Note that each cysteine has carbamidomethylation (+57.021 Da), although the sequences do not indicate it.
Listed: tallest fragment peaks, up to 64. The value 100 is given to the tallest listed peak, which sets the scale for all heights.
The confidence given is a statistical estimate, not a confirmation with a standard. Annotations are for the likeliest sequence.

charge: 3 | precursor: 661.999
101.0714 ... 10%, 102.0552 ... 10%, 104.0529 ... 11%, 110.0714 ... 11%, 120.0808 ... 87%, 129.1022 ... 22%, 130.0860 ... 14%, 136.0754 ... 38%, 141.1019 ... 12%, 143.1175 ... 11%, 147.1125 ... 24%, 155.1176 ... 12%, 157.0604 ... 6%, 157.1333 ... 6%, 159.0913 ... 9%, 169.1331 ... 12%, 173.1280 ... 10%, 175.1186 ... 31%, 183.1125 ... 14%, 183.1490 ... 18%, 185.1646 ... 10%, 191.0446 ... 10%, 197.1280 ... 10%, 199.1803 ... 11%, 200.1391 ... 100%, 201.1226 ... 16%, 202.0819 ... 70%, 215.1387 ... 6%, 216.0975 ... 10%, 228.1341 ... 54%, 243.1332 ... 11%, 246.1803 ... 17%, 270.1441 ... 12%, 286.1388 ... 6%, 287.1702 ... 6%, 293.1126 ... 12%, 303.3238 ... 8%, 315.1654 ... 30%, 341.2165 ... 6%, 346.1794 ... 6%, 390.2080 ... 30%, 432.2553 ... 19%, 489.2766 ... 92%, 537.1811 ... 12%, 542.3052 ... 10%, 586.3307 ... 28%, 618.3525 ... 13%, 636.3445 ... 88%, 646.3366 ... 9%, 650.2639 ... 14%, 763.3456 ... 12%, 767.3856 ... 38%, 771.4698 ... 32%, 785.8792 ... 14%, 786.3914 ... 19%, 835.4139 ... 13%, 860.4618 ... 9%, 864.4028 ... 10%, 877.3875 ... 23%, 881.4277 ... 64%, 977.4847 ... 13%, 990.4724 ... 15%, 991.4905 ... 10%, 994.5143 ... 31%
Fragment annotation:
y1 175.1186
y4 432.2553
y5 489.2766
y6 636.3445
y7 767.3856
y8 881.4277
y9 994.5143
b2 228.1341
b3 341.2165
b7 877.3875
b8 990.4724
y8-NH3 864.4028
y9-NH3 977.4847
a2 200.1391
int IS-CO 173.1280
int IS-H2O 183.1125
int IS 201.1226
int EI-CO 215.1387
int EI 243.1332
int YE 293.1126
int GGIS 315.1654
int DYEE 537.1811
imm E 102.0552
imm M 104.0529
imm F 120.0808
imm Y 136.0754
Putative peptide: NIIDYEEILNMFGGISR
P(correct): 99%
Modified residues: none
Chemical formula: C88H138N22O28S
Intensity explained: 60%
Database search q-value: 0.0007
Precursor neutral mass: 1982.975 Da
Stretches of unproven order: N1-I2, D4-E7, G14-S16

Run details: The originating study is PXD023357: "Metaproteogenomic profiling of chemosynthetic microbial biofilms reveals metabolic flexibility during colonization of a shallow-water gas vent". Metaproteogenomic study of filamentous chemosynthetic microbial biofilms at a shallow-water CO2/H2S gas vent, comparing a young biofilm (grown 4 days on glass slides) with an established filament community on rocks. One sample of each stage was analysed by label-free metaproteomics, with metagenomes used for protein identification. Digested with trypsin.